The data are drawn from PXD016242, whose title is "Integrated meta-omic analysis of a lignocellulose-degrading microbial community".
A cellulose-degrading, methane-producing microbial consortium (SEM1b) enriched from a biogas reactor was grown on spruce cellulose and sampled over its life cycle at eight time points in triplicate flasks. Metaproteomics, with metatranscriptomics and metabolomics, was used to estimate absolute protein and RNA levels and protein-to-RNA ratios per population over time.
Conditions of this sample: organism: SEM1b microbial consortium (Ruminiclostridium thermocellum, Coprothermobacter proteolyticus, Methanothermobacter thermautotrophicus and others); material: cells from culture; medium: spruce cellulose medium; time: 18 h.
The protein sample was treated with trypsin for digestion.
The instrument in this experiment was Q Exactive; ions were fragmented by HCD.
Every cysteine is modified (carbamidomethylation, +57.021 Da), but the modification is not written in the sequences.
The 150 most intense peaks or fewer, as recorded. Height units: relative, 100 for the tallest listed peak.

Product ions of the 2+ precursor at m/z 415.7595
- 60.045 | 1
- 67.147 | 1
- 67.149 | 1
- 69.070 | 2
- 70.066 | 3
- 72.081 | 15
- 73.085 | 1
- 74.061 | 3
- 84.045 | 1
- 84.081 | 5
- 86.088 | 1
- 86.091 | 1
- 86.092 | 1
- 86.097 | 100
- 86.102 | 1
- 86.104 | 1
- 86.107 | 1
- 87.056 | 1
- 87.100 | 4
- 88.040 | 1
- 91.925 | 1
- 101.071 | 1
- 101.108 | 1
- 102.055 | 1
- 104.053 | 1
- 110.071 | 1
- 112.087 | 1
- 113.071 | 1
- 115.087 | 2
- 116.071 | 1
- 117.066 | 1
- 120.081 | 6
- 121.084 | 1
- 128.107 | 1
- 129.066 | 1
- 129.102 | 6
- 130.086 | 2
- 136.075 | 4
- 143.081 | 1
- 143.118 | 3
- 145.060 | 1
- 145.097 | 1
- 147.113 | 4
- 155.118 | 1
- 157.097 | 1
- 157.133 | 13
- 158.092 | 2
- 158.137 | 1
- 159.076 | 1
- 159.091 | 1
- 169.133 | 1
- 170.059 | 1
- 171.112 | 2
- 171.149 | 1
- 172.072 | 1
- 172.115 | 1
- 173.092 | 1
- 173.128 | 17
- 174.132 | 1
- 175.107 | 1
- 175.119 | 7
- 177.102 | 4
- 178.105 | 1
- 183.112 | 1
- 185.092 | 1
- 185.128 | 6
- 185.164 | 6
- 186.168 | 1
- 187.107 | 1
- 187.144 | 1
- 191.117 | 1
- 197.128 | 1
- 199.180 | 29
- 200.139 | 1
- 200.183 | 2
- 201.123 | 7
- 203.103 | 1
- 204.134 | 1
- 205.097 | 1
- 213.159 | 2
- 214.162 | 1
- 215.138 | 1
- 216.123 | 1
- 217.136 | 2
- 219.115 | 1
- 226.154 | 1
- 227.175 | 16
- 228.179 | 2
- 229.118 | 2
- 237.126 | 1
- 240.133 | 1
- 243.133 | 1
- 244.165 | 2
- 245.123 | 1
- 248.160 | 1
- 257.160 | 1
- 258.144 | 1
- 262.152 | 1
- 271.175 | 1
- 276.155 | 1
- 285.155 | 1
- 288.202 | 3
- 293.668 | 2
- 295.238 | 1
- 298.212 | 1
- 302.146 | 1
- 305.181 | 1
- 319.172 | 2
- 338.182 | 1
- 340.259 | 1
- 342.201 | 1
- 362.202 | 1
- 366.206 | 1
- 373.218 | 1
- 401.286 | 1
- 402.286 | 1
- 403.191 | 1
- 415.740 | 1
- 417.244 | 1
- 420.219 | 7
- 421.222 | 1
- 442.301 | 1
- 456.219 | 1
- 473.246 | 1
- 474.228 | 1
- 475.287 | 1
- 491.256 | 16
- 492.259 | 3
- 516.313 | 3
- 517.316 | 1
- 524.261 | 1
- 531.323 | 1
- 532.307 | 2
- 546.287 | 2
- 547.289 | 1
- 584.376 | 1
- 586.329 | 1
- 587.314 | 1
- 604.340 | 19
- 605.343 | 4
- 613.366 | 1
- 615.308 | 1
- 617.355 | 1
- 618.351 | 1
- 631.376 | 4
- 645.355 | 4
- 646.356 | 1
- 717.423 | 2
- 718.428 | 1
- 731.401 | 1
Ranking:
  LLIATGSR | about even
  LLIACIK | less likely
Different peptides fit this precursor.
Precursor neutral mass: 829.504 Da
Fragment annotation (best match): L/I immonium = 86.097; a2 = 199.180; y6 = 604.340; b2 = 227.175; y5 = 491.256; internal-IA-CO = 157.133; y1 = 175.119; y4 = 420.219; internal-IA = 185.128; y6 iso1 = 605.343; T immonium = 74.061; y5 iso1 = 492.259; a2 iso1 = 200.183; y7 = 717.423; y3 = 319.172; y1-NH3 = 158.092; b2 iso1 = 228.179; y6-H2O++ = 293.668; y6-H2O = 586.329; y5-H2O = 473.246; S immonium = 60.045; y3-NH3 = 302.146; y4-NH3 = 403.191; R-NH3 immonium = 112.087; internal-IA-CO iso1 = 158.137; y4 iso1 = 421.222; b3 = 340.259; y7 iso1 = 718.428; internal-GS = 145.060; internal-AT = 173.092; y5-NH3 = 474.228; y2-NH3 = 245.123; y6-NH3 = 587.314; y2 = 262.152; internal-TG = 159.076; internal-LIA = 298.212; y5-H2O++ = 237.126; internal-GS-CO = 117.066; internal-AT-CO = 145.097